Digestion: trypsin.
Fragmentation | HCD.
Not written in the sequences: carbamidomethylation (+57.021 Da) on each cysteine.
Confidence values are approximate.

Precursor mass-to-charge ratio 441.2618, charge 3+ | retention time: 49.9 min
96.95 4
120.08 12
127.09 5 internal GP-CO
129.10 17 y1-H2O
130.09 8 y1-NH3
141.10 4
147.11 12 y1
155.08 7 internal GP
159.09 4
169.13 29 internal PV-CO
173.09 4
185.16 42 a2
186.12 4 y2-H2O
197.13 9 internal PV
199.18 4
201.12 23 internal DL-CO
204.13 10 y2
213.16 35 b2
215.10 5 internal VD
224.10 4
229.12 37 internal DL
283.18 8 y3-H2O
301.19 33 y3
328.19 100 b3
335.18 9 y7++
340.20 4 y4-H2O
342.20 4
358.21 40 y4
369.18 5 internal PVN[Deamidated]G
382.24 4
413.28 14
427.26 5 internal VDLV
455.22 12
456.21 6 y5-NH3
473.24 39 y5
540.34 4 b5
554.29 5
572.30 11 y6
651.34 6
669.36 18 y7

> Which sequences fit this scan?
LVDLVIPVN[Deamidated]GPGK
Certainty: confident

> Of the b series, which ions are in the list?
b2, b3 and b5.

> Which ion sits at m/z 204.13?
The ion y2 accounts for m/z 204.13: the last 2 residues (GK), charge 1+.

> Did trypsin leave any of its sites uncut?
Missed cleavages: none.